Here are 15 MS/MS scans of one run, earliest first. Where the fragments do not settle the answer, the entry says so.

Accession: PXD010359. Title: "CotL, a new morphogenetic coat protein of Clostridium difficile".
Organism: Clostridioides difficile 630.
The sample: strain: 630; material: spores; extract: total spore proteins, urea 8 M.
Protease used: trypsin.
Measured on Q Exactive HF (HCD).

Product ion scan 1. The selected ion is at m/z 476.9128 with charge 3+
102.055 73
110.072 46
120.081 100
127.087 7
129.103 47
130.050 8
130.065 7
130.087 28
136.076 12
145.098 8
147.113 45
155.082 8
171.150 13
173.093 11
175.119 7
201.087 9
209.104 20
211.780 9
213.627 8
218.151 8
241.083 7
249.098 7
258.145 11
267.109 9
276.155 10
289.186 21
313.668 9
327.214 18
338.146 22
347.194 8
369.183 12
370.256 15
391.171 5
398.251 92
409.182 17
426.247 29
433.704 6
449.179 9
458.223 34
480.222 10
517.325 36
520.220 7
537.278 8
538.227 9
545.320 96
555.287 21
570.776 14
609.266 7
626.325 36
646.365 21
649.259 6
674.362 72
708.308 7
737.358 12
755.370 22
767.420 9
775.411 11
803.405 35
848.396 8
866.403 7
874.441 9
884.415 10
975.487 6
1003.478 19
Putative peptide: (+57.02)-RIAFEEAEHAAK
Confidence: 70%
Precursor neutral mass: 1427.717 Da
Annotated peaks:
m/z 102.055: imm E
m/z 110.072: imm H
m/z 120.081: imm F
m/z 129.103: y1-H2O+
m/z 130.087: y1-NH3+
m/z 145.098: y3++
m/z 147.113: y1+
m/z 173.093: internal EA-CO
m/z 201.087: internal EA
m/z 209.104: internal HA
m/z 213.627: y4++
m/z 218.151: y2+
m/z 249.098: internal EH-H2O
m/z 267.109: internal EH
m/z 289.186: y3+
m/z 313.668: y6++
m/z 327.214: b2+
m/z 338.146: internal AEH
m/z 369.183: y7-H2O++
m/z 370.256: a3+
m/z 398.251: b3+
m/z 409.182: internal AEHA
m/z 426.247: y4+
m/z 433.704: y8-H2O++
m/z 517.325: a4+
m/z 537.278: y5-H2O+
m/z 545.320: b4+
m/z 555.287: y5+
m/z 570.776: b9++
m/z 626.325: y6+
m/z 646.365: a5+
m/z 674.362: b5+
m/z 737.358: y7-H2O+
m/z 755.370: y7+
m/z 775.411: a6+
m/z 803.405: b6+
m/z 866.403: y8-H2O+
m/z 874.441: b7+
m/z 884.415: y8+
m/z 975.487: a8+
m/z 1003.478: b8+

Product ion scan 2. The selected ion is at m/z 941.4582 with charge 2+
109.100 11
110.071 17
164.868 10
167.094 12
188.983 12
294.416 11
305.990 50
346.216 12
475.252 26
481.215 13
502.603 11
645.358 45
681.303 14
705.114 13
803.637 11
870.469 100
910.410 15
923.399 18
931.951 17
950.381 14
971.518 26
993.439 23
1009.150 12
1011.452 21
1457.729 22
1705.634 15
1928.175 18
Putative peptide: TQGHGNSDLTPQGIEQAK at M+1
Confidence: 90%
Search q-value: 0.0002
Precursor neutral mass: 1880.902 Da (M+1 peak)
Residues whose order the peaks leave open: T1-H4, N6-L9, P11-Q12, G13-I14, E15-K18
Annotated peaks:
m/z 110.071: imm H
m/z 475.252: y4+
m/z 481.215: b5+
m/z 645.358: y6+
m/z 870.469: y8+
m/z 910.410: b9+
m/z 931.951: p-H2O++
m/z 971.518: y9+
m/z 993.439: b10-H2O+
m/z 1011.452: b10+
m/z 1457.729: y14+

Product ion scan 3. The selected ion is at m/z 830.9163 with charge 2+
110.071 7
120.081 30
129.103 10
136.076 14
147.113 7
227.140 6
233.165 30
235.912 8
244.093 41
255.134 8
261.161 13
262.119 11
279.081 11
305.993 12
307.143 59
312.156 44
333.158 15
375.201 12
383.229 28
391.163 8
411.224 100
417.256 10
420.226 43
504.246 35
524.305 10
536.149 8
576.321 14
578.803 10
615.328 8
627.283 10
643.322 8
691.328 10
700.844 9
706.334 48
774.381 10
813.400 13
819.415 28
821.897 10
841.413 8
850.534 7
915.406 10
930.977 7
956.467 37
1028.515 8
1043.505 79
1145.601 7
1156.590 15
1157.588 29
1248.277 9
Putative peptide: IFNEISHIC(+57.02)ENRK at M+1
Confidence: 99%
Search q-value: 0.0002
Precursor neutral mass: 1659.818 Da (M+1 peak)
Residues whose order the peaks leave open: I1-F2, C9-E10, N11-R12
Annotated peaks:
m/z 110.071: imm H
m/z 120.081: imm F
m/z 129.103: y1-H2O+
m/z 147.113: y1+
m/z 233.165: a2+
m/z 244.093: internal NE
m/z 261.161: b2+
m/z 262.119: internal FN
m/z 375.201: b3+
m/z 391.163: internal FNE
m/z 417.256: y3+
m/z 504.246: b4+
m/z 578.803: y9++
m/z 643.322: y10++
m/z 691.328: y11-H2O++
m/z 706.334: y5+
m/z 819.415: y6+
m/z 821.897: p-NH3++
m/z 841.413: b7+
m/z 956.467: y7+
m/z 1043.505: y8+
m/z 1156.590: y9+
m/z 1157.588: y9+ isotope

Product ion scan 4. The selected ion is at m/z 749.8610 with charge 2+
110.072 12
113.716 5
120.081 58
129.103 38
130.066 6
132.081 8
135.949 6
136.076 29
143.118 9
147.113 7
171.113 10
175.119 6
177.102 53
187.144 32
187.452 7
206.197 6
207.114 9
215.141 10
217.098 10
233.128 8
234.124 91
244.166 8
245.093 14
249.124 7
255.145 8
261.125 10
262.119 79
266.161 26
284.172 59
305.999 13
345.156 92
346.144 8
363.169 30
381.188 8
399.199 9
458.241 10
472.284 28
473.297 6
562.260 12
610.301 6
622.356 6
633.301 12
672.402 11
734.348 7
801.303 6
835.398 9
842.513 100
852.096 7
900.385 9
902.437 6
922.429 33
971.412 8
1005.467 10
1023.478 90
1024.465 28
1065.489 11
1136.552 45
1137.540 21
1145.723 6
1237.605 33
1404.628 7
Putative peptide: NFTITSTTAYDHK
Confidence: 99%
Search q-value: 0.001
Precursor neutral mass: 1497.707 Da
Specificity: one end was not made by the enzyme
Residues whose order the peaks leave open: N1-F2
Annotated peaks:
m/z 110.072: imm H
m/z 120.081: imm F
m/z 129.103: y1-H2O+
m/z 136.076: imm Y
m/z 147.113: y1+
m/z 187.144: internal TI-CO
m/z 215.141: internal TI
m/z 234.124: a2+
m/z 245.093: b2-NH3+
m/z 249.124: internal FT
m/z 262.119: b2+
m/z 266.161: y2-H2O+
m/z 284.172: y2+
m/z 345.156: b3-H2O+
m/z 346.144: b3-NH3+
m/z 363.169: b3+
m/z 381.188: y3-H2O+
m/z 399.199: y3+
m/z 458.241: b4-H2O+
m/z 562.260: y4+
m/z 610.301: y11-H2O++
m/z 633.301: y5+
m/z 734.348: y6+
m/z 835.398: y7+
m/z 922.429: y8+
m/z 1005.467: y9-H2O+
m/z 1023.478: y9+
m/z 1136.552: y10+
m/z 1237.605: y11+

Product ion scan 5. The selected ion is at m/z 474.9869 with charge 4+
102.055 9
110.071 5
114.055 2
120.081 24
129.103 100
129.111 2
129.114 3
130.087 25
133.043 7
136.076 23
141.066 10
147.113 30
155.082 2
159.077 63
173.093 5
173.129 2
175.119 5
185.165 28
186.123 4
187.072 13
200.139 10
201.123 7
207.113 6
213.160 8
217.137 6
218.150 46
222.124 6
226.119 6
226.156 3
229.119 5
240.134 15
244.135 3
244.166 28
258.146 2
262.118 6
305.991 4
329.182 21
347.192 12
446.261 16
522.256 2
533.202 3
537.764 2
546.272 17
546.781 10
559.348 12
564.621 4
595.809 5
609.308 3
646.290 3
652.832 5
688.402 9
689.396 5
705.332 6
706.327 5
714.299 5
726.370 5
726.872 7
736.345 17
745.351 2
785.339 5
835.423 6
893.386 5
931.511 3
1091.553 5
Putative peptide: DAEKFNVC(+57.02)DKEIVEAK at M+2
Confidence: 99%
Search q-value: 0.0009
Precursor neutral mass: 1895.918 Da (M+2 peak)
Residues whose order the peaks leave open: D1-A2, E3-K4, D9-E11
Annotated peaks:
m/z 102.055: imm E
m/z 120.081: imm F
m/z 129.103: y1-H2O+
m/z 130.087: y1-NH3+
m/z 133.043: imm C(cam)
m/z 147.113: y1+
m/z 159.077: a2+
m/z 185.165: internal IV-CO
m/z 187.072: b2+
m/z 200.139: y2-H2O+
m/z 201.123: y2-NH3+
m/z 213.160: internal IV
m/z 218.150: y2+
m/z 229.119: internal VE
m/z 240.134: internal EK-H2O
m/z 258.146: internal EK
m/z 262.118: internal FN
m/z 329.182: y3-H2O+
m/z 347.192: y3+
m/z 446.261: y4+
m/z 533.202: internal C(+57.02)DKE
m/z 537.764: y9-NH3++
m/z 546.272: y9++
m/z 559.348: y5+
m/z 595.809: y10++
m/z 652.832: y11++
m/z 705.332: b6+
m/z 726.370: y12++
m/z 726.872: y12++ isotope
m/z 931.511: y8+
m/z 1091.553: y9+

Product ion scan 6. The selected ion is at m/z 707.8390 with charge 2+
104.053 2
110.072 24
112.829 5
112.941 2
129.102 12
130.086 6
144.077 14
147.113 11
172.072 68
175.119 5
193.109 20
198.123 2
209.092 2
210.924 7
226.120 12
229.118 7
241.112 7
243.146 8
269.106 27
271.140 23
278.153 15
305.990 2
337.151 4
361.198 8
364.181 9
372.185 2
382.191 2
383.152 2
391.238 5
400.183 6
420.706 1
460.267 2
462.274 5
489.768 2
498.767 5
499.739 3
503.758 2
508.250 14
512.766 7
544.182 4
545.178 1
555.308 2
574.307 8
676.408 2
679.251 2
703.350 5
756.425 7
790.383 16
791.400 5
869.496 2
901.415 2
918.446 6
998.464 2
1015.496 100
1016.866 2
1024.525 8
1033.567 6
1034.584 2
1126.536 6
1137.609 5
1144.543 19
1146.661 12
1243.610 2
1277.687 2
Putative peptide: (+57.02)-GGVEPQSENVWR
Confidence: 70%
Precursor neutral mass: 1413.663 Da
Annotated peaks:
m/z 144.077: a2+
m/z 172.072: b2+
m/z 175.119: y1+
m/z 198.123: internal PQ-CO
m/z 226.120: internal PQ
m/z 229.118: internal VE
m/z 243.146: a3+
m/z 271.140: b3+
m/z 361.198: y2+
m/z 372.185: a4+
m/z 400.183: b4+
m/z 460.267: y3+
m/z 499.739: y8-NH3++
m/z 508.250: y8++
m/z 574.307: y4+
m/z 703.350: y5+
m/z 790.383: y6+
m/z 901.415: y7-NH3+
m/z 918.446: y7+
m/z 998.464: y8-NH3+
m/z 1015.496: y8+
m/z 1126.536: y9-H2O+
m/z 1144.543: y9+
m/z 1243.610: y10+

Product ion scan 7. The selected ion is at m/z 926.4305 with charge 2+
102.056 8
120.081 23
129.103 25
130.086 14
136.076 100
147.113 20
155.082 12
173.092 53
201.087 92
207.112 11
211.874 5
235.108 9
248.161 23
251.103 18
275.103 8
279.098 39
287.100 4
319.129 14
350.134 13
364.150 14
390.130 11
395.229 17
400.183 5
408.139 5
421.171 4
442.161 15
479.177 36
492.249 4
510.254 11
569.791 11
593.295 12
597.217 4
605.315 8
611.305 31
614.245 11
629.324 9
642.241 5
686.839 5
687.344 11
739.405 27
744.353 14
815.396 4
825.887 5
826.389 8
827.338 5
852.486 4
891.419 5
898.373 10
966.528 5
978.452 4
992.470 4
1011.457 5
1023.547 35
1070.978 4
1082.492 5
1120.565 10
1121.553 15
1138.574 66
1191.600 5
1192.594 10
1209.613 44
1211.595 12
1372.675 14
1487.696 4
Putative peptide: AEYDYAN(+0.98)GNIKTDFTK at M+1
Confidence: 90%
Precursor neutral mass: 1850.846 Da (M+1 peak)
Residues whose order the peaks leave open: A1-E2
Annotated peaks:
m/z 102.056: imm E
m/z 120.081: imm F
m/z 129.103: y1-H2O+
m/z 130.086: y1-NH3+
m/z 136.076: imm Y
m/z 147.113: y1+
m/z 173.092: a2+
m/z 201.087: b2+
m/z 207.112: internal YA-CO
m/z 235.108: internal YA
m/z 248.161: y2+
m/z 251.103: internal YD-CO
m/z 279.098: internal YD
m/z 287.100: internal N(+0.98)GN
m/z 350.134: internal DYA
m/z 364.150: b3+
m/z 390.130: internal EYD-H2O
m/z 395.229: y3+
m/z 400.183: internal N(+0.98)GNI
m/z 408.139: internal EYD
m/z 442.161: internal YDY
m/z 479.177: b4+
m/z 492.249: y4-H2O+
m/z 510.254: y4+
m/z 569.791: y10++
m/z 593.295: y5-H2O+
m/z 605.315: y11++
m/z 611.305: y5+
m/z 614.245: a5+
m/z 642.241: b5+
m/z 686.839: y12++
m/z 687.344: y12++ isotope
m/z 739.405: y6+
m/z 744.353: y13++
m/z 825.887: y14++
m/z 826.389: y14++ isotope
m/z 852.486: y7+
m/z 966.528: y8+
m/z 1023.547: y9+
m/z 1120.565: y10-H2O+
m/z 1121.553: y10-NH3+
m/z 1138.574: y10+
m/z 1191.600: y11-H2O+
m/z 1192.594: y11-NH3+
m/z 1209.613: y11+
m/z 1372.675: y12+
m/z 1487.696: y13+

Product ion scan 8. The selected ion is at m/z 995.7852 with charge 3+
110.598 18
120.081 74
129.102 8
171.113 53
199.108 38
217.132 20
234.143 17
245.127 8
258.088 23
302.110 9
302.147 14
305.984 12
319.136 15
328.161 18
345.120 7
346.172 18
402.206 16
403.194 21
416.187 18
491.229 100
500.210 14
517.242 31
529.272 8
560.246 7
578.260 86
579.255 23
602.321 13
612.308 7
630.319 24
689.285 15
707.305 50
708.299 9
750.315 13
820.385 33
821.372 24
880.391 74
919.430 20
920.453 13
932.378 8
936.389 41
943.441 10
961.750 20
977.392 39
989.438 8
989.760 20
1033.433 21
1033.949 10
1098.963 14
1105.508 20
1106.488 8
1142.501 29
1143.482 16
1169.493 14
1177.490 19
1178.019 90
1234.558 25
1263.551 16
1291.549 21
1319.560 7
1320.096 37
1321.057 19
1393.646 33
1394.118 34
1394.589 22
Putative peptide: TPFGNIASSRPC(+57.02)SAC(+57.02)N(+0.98)GTGEVIESPC(+57.02)SK at M+1
Confidence: 85%
Precursor neutral mass: 2984.334 Da (M+1 peak)
Residues whose order the peaks leave open: T1-P2, S9-R10, P11-T18, G19-E20, P25-C26, S27-K28
Annotated peaks:
m/z 120.081: imm F
m/z 129.102: y1-H2O+
m/z 171.113: a2+
m/z 199.108: b2+
m/z 217.132: internal PF-CO
m/z 234.143: y2+
m/z 245.127: internal PF
m/z 258.088: internal PC(+57.02)
m/z 302.147: internal PFG
m/z 328.161: b3-H2O+
m/z 345.120: internal PC(+57.02)S
m/z 346.172: b3+
m/z 402.206: internal ASSR
m/z 403.194: b4+
m/z 491.229: y4+
m/z 500.210: b5-NH3+
m/z 517.242: b5+
m/z 529.272: internal PFGNI
m/z 560.246: y5-H2O+
m/z 578.260: y5+
m/z 612.308: b6-H2O+
m/z 630.319: b6+
m/z 689.285: y6-H2O+
m/z 707.305: y6+
m/z 820.385: y7+
m/z 880.391: y25+++
m/z 977.392: y18++
m/z 989.438: p-H2O+++
m/z 989.760: p-NH3+++
m/z 1033.433: b20++
m/z 1098.963: y20++
m/z 1105.508: y10+
m/z 1142.501: y21++
m/z 1169.493: y22-NH3++
m/z 1178.019: y22++
m/z 1234.558: y23++
m/z 1291.549: y24++
m/z 1320.096: y25++

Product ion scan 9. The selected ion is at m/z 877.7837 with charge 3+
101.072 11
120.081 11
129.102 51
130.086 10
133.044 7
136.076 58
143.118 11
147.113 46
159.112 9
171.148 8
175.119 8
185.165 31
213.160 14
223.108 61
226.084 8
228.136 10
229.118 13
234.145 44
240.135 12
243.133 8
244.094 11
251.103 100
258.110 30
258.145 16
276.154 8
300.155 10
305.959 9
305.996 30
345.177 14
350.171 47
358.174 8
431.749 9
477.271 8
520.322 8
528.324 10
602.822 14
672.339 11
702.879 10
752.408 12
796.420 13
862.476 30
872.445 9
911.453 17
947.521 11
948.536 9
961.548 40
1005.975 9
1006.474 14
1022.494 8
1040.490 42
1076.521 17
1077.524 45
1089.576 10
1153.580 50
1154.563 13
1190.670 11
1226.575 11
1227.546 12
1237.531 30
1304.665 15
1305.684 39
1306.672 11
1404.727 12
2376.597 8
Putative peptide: VLGLHLNDVQDSSVIEDEYTKQK at M+1
Confidence: 90%
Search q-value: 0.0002
Precursor neutral mass: 2630.329 Da (M+1 peak)
Residues whose order the peaks leave open: V1-L2, G3-H5, L6-D8, Q10-D11, S12-V14, E18-Q22
Annotated peaks:
m/z 101.072: imm Q
m/z 129.102: y1-H2O+
m/z 130.086: y1-NH3+
m/z 136.076: imm Y
m/z 147.113: y1+
m/z 185.165: a2+
m/z 213.160: b2+
m/z 258.145: y2-NH3+
m/z 431.749: b8++
m/z 520.322: b5+
m/z 602.822: b11++
m/z 796.420: y6+
m/z 862.476: b8+
m/z 911.453: y7+
m/z 961.548: b9+
m/z 1022.494: y8-H2O+
m/z 1040.490: y8+
m/z 1153.580: y9+

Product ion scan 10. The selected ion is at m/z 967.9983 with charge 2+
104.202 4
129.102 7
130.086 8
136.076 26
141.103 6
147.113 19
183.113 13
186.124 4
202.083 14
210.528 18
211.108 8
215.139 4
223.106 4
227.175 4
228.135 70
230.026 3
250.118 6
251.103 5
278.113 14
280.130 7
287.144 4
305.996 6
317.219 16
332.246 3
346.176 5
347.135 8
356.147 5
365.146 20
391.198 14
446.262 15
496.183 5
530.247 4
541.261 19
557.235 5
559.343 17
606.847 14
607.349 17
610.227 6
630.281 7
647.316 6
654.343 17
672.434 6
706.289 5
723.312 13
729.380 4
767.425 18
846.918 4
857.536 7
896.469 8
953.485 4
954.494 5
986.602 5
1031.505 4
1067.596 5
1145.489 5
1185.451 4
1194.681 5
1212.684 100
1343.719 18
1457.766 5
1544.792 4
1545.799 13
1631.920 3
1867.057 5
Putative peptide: LNYSNMPEEK(+57.02)IIEGIK
Confidence: 75%
Precursor neutral mass: 1933.982 Da
Annotated peaks:
m/z 129.102: y1-H2O+
m/z 130.086: y1-NH3+
m/z 136.076: imm Y
m/z 147.113: y1+
m/z 202.083: internal SN
m/z 211.108: b2-NH3+
m/z 223.106: internal YS-CO
m/z 227.175: internal II
m/z 228.135: b2+
m/z 250.118: internal NY-CO
m/z 251.103: internal YS
m/z 278.113: internal NY
m/z 317.219: y3+
m/z 347.135: internal NYS-H2O
m/z 356.147: internal PEE
m/z 365.146: internal NYS
m/z 391.198: b3+
m/z 446.262: y4+
m/z 496.183: internal YSNM
m/z 541.261: internal PEEK(+57.02)
m/z 559.343: y5+
m/z 606.847: y10++
m/z 607.349: y10++ isotope
m/z 654.343: internal PEEK(+57.02)I
m/z 672.434: y6+
m/z 706.289: b6-NH3+
m/z 723.312: b6+
m/z 729.380: y12++
m/z 767.425: internal PEEK(+57.02)II
m/z 857.536: y7+
m/z 986.602: y8+
m/z 1194.681: y10-H2O+
m/z 1212.684: y10+
m/z 1343.719: y11+
m/z 1457.766: y12+
m/z 1544.792: y13+

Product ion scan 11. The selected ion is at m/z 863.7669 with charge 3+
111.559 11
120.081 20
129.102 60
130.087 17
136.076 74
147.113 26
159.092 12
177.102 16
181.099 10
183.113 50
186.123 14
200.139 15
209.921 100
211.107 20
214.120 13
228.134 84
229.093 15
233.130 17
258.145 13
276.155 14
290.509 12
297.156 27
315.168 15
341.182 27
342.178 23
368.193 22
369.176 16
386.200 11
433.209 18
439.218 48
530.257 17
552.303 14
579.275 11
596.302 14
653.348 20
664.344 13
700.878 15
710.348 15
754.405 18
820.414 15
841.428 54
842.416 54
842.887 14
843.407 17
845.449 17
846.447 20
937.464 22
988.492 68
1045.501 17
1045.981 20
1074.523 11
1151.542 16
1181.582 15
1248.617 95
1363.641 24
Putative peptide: LNSAINNIEQKDPYFSTTLYEK at M+1
Confidence: 95%
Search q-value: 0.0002
Precursor neutral mass: 2588.279 Da (M+1 peak)
Residues whose order the peaks leave open: L1-N2, N6-K11
Annotated peaks:
m/z 120.081: imm F
m/z 129.102: y1-H2O+
m/z 130.087: y1-NH3+
m/z 136.076: imm Y
m/z 147.113: y1+
m/z 200.139: a2+
m/z 211.107: b2-NH3+
m/z 228.134: b2+
m/z 229.093: internal NN
m/z 258.145: y2-H2O+
m/z 276.155: y2+
m/z 297.156: b3-H2O+
m/z 315.168: b3+
m/z 341.182: internal KDP
m/z 342.178: internal INN
m/z 368.193: b4-H2O+
m/z 369.176: b4-NH3+
m/z 386.200: b4+
m/z 439.218: y3+
m/z 552.303: y4+
m/z 596.302: b6-NH3+
m/z 653.348: y5+
m/z 710.348: b7-NH3+
m/z 754.405: y6+
m/z 841.428: y7+
m/z 988.492: y8+
m/z 1045.501: y17++
m/z 1151.542: y9+
m/z 1248.617: y10+
m/z 1363.641: y11+

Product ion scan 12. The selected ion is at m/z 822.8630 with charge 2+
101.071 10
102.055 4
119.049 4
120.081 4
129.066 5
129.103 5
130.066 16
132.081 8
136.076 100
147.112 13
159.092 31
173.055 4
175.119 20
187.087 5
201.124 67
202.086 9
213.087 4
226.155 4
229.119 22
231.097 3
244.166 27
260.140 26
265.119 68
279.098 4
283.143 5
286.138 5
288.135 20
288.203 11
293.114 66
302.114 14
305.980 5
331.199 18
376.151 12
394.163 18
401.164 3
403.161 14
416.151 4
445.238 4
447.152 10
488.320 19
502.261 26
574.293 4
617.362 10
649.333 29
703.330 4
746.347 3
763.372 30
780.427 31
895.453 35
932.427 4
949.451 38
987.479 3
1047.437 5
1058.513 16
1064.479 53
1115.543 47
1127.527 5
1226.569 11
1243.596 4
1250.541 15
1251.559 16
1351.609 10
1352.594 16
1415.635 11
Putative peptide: YETWDWNFGNSPK at M+1
Confidence: 99%
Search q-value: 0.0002
Precursor neutral mass: 1643.711 Da (M+1 peak)
Residues whose order the peaks leave open: Y1-E2
Annotated peaks:
m/z 102.055: imm E
m/z 120.081: imm F
m/z 129.103: y1-H2O+
m/z 136.076: imm Y
m/z 147.112: y1+
m/z 159.092: imm W
m/z 213.087: internal ET-H2O
m/z 226.155: y2-H2O+
m/z 231.097: internal ET
m/z 244.166: y2+
m/z 260.140: internal TW-CO
m/z 265.119: a2+
m/z 288.135: internal TW
m/z 293.114: b2+
m/z 302.114: internal WD
m/z 331.199: y3+
m/z 376.151: b3-H2O+
m/z 394.163: b3+
m/z 403.161: internal TWD
m/z 445.238: y4+
m/z 502.261: y5+
m/z 649.333: y6+
m/z 746.347: y7-NH3+
m/z 763.372: y7+
m/z 932.427: y8-NH3+
m/z 949.451: y8+
m/z 1047.437: y9-NH3+
m/z 1064.479: y9+
m/z 1250.541: y10+
m/z 1351.609: y11+

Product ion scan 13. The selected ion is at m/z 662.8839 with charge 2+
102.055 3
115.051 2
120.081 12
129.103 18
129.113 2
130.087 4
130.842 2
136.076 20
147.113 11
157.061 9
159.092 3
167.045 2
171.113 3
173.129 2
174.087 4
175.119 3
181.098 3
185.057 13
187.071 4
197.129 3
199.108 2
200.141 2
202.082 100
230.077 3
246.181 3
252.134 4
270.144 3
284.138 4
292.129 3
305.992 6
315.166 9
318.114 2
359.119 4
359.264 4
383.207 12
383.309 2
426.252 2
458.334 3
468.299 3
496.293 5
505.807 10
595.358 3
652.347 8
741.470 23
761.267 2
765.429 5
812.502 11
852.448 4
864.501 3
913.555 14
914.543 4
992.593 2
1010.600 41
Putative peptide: SNLPTAPWVLVK
Confidence: 99%
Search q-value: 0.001
Precursor neutral mass: 1323.753 Da
Specificity: one end was not made by the enzyme
Residues whose order the peaks leave open: S1-N2, P7-W8
Annotated peaks:
m/z 129.103: y1-H2O+
m/z 130.087: y1-NH3+
m/z 147.113: y1+
m/z 159.092: imm W
m/z 171.113: internal PT-CO
m/z 174.087: a2+
m/z 181.098: internal PT-H2O
m/z 185.057: b2-NH3+
m/z 199.108: internal PT
m/z 202.082: b2+
m/z 246.181: y2+
m/z 252.134: internal PTA-H2O
m/z 270.144: internal PTA
m/z 284.138: internal PW
m/z 315.166: b3+
m/z 359.264: y3+
m/z 383.207: internal PWV
m/z 458.334: y4+
m/z 496.293: internal PWVL
m/z 505.807: y9++
m/z 595.358: internal PWVLV
m/z 652.347: internal PTAPWV
m/z 741.470: y6+
m/z 812.502: y7+
m/z 913.555: y8+
m/z 992.593: y9-H2O+
m/z 1010.600: y9+

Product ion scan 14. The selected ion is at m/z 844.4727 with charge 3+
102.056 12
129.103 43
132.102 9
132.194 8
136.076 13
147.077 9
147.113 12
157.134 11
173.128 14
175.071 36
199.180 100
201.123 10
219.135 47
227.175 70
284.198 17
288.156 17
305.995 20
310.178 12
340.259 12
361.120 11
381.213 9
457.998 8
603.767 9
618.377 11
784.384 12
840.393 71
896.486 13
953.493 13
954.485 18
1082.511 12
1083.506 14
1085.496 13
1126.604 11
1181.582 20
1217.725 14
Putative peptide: ILIIKPNQVDTIVELGLC(+57.02)EAYK at M+2
Confidence: 90%
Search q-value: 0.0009
Precursor neutral mass: 2530.396 Da (M+2 peak)
Residues whose order the peaks leave open: I4-T11, G16-E19
Annotated peaks:
m/z 102.056: imm E
m/z 129.103: y1-H2O+
m/z 136.076: imm Y
m/z 147.077: y2-NH3++
m/z 147.113: y1+
m/z 199.180: a2+
m/z 227.175: b2+
m/z 284.198: internal LGL
m/z 310.178: y2+
m/z 340.259: b3+
m/z 361.120: internal C(+57.02)EA
m/z 381.213: y3+
m/z 618.377: b11++
m/z 840.393: y7+
m/z 953.493: y8+
m/z 1082.511: y9+
m/z 1083.506: y9+ isotope
m/z 1181.582: y10+
m/z 1217.725: b11-H2O+

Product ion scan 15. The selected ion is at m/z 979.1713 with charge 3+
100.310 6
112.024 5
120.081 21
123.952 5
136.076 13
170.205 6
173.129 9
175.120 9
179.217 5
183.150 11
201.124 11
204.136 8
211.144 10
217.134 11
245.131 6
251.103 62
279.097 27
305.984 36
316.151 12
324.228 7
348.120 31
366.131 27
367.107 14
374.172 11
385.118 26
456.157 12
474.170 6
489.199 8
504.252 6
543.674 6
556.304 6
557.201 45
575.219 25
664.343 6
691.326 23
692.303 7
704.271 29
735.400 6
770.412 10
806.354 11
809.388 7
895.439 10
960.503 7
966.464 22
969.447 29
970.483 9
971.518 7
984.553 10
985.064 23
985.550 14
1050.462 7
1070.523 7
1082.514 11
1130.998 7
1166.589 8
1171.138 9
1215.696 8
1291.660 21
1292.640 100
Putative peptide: DYSLDPFEPTVLDNIKESGLDVLAVGK at M+1
Confidence: 60%
Precursor neutral mass: 2934.492 Da (M+1 peak)
Annotated peaks:
m/z 120.081: imm F
m/z 136.076: imm Y
m/z 204.136: y2+
m/z 251.103: a2+
m/z 279.097: b2+
m/z 316.151: internal SLD
m/z 348.120: b3-H2O+
m/z 366.131: b3+
m/z 374.172: internal PFE
m/z 489.199: internal DPFE
m/z 984.553: y19++
m/z 985.064: y19++ isotope
m/z 1171.138: y22++
m/z 1215.696: y12+